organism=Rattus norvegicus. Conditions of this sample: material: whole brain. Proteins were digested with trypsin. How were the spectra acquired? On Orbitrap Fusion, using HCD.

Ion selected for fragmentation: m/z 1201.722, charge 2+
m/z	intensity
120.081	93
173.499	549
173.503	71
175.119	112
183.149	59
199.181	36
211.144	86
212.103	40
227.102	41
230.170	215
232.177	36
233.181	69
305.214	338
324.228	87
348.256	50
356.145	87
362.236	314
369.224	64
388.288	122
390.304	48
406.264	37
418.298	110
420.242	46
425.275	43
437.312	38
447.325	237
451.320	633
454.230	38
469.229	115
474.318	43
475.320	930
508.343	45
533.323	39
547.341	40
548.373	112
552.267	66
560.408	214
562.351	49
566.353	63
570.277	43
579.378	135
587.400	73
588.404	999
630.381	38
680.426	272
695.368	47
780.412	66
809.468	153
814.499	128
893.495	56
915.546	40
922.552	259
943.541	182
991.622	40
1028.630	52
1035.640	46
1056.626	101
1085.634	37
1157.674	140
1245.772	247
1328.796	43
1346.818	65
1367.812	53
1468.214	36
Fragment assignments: {"451.320": "y1", "579.378": "y2", "680.426": "y3", "809.468": "y4", "922.552": "y5", "1035.640": "y6", "1245.772": "y8", "1346.818": "y9", "362.236": "b1", "475.320": "b2", "588.404": "b3", "814.499": "b5", "943.541": "b6", "1056.626": "b7", "1157.674": "b8", "1367.812": "b10", "562.351": "y2-17", "447.325": "a2", "560.408": "a3", "915.546": "a6", "1028.630": "a7", "183.149": "internal-LP-28", "211.144": "internal-LP", "227.102": "internal-PE", "324.228": "internal-LLP", "356.145": "internal-PEE", "425.275": "internal-LTPL", "437.312": "internal-PLIL", "469.229": "internal-LPEE", "566.353": "internal-PLILE", "570.277": "internal-PEELT", "305.214": "whole tag"}
Matches:
* [TMTpro]-GLLPEELTPLILETQK[TMTpro] (confident, 99%)
Chemical formula: C98[13C]14H190N20[15N]4O32; Calculated mass: 2401.4329 Da; Bonds covered: 13 of 15; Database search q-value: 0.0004; Source protein: Electron transfer flavoprotein subunit alpha, mitochondrial (Etfa, P13803); Residues: 86-101; Species: Rattus norvegicus; Measured neutral mass: 2401.429 Da